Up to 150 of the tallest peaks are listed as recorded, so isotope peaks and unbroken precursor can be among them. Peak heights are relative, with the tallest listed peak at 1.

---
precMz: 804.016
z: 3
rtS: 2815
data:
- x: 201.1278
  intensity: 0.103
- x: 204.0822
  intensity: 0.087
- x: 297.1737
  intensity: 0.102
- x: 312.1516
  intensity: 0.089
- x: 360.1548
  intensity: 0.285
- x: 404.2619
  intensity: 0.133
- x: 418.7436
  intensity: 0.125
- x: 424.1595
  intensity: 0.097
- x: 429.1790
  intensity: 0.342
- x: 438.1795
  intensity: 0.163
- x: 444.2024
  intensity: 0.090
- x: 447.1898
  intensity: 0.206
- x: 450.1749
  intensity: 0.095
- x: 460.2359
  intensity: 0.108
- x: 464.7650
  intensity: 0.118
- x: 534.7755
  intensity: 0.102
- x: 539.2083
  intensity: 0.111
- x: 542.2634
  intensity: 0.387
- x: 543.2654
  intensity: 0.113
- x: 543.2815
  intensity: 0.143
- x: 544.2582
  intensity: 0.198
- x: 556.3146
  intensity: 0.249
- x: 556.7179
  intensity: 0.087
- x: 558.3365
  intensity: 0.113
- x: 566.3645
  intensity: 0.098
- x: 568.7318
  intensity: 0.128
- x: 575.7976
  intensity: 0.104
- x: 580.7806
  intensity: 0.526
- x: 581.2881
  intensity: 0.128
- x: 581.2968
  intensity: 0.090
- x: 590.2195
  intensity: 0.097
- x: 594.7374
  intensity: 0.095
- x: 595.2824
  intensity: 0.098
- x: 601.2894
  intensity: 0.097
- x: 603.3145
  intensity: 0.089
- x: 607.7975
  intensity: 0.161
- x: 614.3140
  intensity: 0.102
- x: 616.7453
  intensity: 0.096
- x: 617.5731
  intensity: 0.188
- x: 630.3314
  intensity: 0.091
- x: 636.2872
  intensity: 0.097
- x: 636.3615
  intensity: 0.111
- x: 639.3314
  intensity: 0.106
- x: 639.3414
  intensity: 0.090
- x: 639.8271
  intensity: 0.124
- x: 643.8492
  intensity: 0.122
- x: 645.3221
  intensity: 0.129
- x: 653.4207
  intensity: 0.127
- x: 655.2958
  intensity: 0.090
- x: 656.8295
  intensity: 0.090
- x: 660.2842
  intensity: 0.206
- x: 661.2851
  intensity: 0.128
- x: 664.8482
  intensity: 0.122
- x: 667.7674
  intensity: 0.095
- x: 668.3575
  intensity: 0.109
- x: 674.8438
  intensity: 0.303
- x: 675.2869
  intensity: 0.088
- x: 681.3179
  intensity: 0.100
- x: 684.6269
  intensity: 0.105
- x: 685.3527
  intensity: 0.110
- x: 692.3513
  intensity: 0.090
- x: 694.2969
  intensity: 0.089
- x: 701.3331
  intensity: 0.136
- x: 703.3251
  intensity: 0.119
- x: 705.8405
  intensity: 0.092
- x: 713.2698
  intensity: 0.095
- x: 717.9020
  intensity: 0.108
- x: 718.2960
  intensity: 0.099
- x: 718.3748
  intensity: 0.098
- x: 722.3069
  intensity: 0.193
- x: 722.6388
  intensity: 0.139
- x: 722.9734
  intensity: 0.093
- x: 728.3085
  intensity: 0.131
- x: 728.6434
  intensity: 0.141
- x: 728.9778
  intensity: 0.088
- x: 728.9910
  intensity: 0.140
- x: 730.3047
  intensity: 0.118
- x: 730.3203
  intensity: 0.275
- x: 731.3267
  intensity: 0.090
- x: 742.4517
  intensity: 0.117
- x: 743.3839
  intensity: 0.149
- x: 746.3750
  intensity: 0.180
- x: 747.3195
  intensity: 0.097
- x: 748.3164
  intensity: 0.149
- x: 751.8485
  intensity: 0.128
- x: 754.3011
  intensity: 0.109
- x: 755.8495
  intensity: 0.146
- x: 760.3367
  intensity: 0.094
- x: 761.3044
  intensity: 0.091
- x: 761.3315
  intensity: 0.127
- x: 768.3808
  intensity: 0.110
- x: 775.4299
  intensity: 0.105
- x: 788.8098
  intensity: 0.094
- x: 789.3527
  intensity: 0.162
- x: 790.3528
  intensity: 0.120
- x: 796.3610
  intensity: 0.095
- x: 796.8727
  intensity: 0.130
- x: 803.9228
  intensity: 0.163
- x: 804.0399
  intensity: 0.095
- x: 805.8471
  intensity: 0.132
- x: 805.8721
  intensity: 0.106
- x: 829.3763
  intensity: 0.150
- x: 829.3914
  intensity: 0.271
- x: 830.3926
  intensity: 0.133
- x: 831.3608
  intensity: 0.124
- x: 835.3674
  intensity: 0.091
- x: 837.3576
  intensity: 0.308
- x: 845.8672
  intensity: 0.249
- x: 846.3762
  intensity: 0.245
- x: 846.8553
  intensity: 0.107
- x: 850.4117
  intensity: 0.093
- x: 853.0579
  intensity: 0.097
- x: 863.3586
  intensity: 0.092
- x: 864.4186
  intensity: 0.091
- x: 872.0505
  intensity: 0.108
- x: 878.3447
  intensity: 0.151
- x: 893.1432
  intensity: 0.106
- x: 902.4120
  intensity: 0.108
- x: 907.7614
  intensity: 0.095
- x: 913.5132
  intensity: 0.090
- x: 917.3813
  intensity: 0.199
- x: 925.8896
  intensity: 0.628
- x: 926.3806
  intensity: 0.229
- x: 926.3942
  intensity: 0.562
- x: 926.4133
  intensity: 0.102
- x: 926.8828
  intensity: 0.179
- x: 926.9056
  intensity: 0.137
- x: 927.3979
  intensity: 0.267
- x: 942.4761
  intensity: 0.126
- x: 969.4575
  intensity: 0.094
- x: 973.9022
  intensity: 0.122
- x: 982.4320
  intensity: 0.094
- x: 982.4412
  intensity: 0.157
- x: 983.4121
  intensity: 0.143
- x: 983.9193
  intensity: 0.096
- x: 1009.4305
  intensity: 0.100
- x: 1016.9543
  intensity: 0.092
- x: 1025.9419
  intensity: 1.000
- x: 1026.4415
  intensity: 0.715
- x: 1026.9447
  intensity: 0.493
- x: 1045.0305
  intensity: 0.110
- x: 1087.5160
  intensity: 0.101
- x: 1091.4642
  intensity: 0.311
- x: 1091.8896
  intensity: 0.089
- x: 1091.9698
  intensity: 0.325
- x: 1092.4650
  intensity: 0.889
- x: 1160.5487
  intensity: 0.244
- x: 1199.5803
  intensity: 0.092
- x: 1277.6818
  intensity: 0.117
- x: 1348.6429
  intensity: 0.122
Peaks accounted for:
m/z 544.2582: y4+
m/z 730.3203: y6+
m/z 829.3914: y7+
m/z 942.4761: y8+
m/z 1160.5487: y10+
m/z 580.7806: y10++
m/z 760.3367: y13++
m/z 845.8672: y15++
m/z 925.8896: y16++
m/z 982.4412: y17++
m/z 1025.9419: y18++
m/z 1091.4642: y19++
m/z 360.1548: b3+
m/z 447.1898: b4+
m/z 636.2872: y11-NH3++
m/z 837.3576: y15-NH3++
m/z 917.3813: y16-NH3++
m/z 973.9022: y17-NH3++
m/z 1016.9543: y18-H2O++
m/z 429.1790: b4-H2O+
m/z 542.2634: b5-H2O+
m/z 201.1278: a2+
m/z 543.2654: b5-H2O+ M+1
m/z 731.3267: y6+ M+1
m/z 830.3926: y7+ M+1
m/z 846.3762: y15++ M+1
m/z 926.3942: y16++ M+1
m/z 1026.4415: y18++ M+1
m/z 1026.9447: y18++ M+2
m/z 1091.9698: y19++ M+1
What it could be: {"DIMSLC[Carbamidomethyl]NGC[Carbamidomethyl]AQSMIVADHEMK": "99%"}
Chemical formula: C96H160N28O34S5 | Theoretical neutral mass: 2409.0255 Da | Explained intensity: 37% | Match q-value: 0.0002 | Source protein: H(2):CoB-CoM heterodisulfide,ferredoxin reductase subunit B (NEF87_001640, A0ABY6HPB2) | Protein's organism: Candidatus Lokiarchaeum | Observed mass: 2409.026 Da | Residues whose order the peaks leave open: D1-I2, N7-G8, C9-Q11, S12-M13, A16-D17, H18-K21

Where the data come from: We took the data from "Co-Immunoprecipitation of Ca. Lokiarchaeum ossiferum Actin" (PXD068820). Origin (species): Candidatus Lokiarchaeum ossiferum. For digestion, trypsin was used. Spectra from timsTOF HT.